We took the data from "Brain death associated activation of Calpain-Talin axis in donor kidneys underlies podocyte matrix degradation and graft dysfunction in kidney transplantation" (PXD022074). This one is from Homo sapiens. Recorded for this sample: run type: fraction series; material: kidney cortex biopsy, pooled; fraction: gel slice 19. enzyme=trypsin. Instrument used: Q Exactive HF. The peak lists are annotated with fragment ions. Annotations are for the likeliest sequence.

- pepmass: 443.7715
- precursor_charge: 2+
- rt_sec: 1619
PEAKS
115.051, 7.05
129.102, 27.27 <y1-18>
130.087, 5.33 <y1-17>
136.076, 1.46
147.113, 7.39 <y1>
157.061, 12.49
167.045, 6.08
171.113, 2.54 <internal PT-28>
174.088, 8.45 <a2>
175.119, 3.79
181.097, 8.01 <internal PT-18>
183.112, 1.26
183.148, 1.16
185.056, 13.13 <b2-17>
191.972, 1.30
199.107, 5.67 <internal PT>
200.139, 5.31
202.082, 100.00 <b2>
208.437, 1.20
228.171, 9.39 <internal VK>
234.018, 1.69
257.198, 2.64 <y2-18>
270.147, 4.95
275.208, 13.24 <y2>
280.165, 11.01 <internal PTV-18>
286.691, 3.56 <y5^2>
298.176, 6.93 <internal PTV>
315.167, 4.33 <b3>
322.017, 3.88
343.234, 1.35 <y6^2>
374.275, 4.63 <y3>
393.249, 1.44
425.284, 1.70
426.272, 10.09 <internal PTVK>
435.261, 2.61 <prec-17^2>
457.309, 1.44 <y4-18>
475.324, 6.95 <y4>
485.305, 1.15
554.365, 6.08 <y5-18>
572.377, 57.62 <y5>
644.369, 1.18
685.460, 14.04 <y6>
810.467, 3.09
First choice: SNLPTVKK [confident]
Mods: none | Theoretical neutral mass: 885.5284 Da | Backbone bonds with an ion: 6 of 7 | Neutral mass: 885.528 Da